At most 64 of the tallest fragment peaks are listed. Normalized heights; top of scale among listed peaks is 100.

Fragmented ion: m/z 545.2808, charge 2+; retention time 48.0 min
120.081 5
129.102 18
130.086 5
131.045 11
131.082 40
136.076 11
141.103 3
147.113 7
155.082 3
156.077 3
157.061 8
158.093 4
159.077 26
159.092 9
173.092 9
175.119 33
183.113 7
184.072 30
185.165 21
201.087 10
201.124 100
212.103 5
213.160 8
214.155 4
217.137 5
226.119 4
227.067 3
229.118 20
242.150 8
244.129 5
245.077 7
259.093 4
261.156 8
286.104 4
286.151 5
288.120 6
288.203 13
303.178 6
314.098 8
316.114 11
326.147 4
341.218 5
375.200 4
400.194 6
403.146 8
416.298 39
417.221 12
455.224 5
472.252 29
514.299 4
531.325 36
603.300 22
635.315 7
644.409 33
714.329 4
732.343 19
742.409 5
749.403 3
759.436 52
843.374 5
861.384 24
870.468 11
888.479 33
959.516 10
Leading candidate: (+43.01)-SAEDLDKLR
Certainty: high
Modified residues: carbamylation on the N-terminus | Molecular formula: C44H76N14O18 | Mass error: +0.8 ppm | Share of listed intensity explained: 37% | Precursor neutral mass: 1088.547 Da | Stretches of unproven order: none
Peak identities: b1 = 131.045, y1-NH3 = 158.093, y1 = 175.119, b2-H2O = 184.072, y2 = 288.203, internal AED = 316.114, y3 = 416.298, y4-NH3 = 514.299, y4 = 531.325, y5 = 644.409, y6-NH3 = 742.409, y6 = 759.436, y7-H2O = 870.468, y7 = 888.479, y8 = 959.516

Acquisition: Sample source (organism): Homo sapiens. The protease here was trypsin. The data were collected using HCD fragmentation.